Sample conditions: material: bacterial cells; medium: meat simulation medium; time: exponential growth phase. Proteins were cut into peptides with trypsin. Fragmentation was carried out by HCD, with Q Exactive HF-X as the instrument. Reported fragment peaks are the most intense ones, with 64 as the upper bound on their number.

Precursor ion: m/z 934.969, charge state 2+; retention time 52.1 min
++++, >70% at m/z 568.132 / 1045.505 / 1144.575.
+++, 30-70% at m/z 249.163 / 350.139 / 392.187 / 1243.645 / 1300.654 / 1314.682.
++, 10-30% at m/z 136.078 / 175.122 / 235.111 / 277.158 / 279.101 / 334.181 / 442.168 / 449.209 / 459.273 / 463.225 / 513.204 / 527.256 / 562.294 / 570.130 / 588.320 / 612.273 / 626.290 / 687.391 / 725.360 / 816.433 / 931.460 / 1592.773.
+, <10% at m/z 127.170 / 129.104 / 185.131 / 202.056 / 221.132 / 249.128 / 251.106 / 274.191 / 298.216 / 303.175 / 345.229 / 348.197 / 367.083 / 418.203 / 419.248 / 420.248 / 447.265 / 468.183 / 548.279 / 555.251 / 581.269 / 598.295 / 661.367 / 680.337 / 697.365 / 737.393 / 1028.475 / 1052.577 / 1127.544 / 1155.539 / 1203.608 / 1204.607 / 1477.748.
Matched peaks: 175.12 y1 | 274.19 y2 | 345.23 y3 | 459.27 y4 | 588.32 y5 | 687.39 y6 | 816.43 y7 | 931.46 y8 | 1045.51 y9 | 1144.58 y10 | 1243.65 y11 | 1314.68 y12 | 1477.75 y13 | 1592.77 y14 | 277.16 b2 | 392.19 b3 | 555.25 b4 | 626.29 b5 | 725.36 b6 | 1028.48 y9-NH3 | 1127.54 y10-NH3 | 249.16 a2 | 527.26 a4 | 598.30 a5 | 697.37 a6 | 235.11 int. YA | 251.11 int. YD-CO | 279.10 int. YD | 334.18 int. YAV | 350.14 int. DYA | 442.17 int. YDY | 449.21 int. DYAV | 513.20 int. YDYA | 136.08 Imm-Y
ID: LYDYAVVNDEVENAVR
P(correct): 99%
Calculated monoisotopic mass: 1867.8952 Da
Bonds covered: 14 of 15
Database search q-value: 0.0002
Protein's organism: Carnobacterium divergens
Observed mass: 1867.923 Da